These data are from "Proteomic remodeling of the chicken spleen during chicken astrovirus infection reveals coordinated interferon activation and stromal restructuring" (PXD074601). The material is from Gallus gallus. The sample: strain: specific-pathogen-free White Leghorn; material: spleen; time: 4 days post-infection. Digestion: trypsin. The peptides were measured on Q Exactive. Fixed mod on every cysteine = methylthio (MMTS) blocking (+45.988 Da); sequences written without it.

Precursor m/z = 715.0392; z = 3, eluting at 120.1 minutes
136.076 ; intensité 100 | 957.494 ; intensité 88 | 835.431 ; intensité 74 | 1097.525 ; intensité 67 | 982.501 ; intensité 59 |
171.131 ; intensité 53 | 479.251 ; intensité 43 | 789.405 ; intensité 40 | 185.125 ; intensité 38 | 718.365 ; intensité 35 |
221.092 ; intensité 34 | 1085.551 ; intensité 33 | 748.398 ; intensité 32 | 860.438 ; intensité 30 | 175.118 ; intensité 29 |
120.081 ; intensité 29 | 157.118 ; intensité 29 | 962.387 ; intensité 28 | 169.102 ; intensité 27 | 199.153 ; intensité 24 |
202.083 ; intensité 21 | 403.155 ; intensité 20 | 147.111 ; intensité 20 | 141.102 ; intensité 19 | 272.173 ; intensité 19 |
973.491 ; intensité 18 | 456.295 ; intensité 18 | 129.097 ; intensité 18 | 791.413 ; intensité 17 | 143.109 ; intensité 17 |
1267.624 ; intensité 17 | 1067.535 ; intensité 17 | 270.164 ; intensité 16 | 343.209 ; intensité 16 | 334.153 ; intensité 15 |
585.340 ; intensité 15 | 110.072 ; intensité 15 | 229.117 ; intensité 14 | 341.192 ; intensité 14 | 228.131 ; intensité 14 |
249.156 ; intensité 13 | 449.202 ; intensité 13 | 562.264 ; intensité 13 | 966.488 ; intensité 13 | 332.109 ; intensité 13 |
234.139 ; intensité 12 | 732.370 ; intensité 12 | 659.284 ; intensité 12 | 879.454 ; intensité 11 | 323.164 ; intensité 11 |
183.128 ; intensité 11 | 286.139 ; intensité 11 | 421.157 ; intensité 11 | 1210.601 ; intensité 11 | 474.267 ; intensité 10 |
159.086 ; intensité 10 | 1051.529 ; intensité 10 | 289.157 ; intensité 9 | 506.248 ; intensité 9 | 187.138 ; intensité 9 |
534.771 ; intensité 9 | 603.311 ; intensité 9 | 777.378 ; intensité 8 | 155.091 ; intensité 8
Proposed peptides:
- SNFNVAVLNVGAPAAGMNAAVR	probable, 90%
PTMs: none
Chemical formula: C92H151N29O28S
Theoretical neutral mass: 2142.1004 Da
Mass error: -2.2 ppm
Share of listed intensity explained: 26%
Cleavages seen: 9 of 21
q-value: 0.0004
Precursor neutral mass: 2142.096 Da
Residues the ladder does not order: S1-N2, F3-V5, A6-V7, L8-V10, G11-A12, G16-V21
Fragment assignments: immonium F at 120.081 | y1 at 175.118 | b2 at 202.083 | y10++ at 479.251 | y12-NH3++ at 534.771 | b5 at 562.264 | y7 at 718.365 | b7 at 732.370 | y8 at 789.405 | y9 at 860.438 | y10 at 957.494 | y12 at 1085.551
Likely co-fragmented peptide: YGLDFSYELAPR, 2+, precursor 715.85. Ions: b2 at 221.092 | y2 at 272.173 | y3 at 343.209 | b4 at 449.202 | y4 at 456.295 | y5 at 585.340 | y6 at 748.398 | y7 at 835.431 | y8 at 982.501 | y9 at 1097.525 | y11 at 1267.624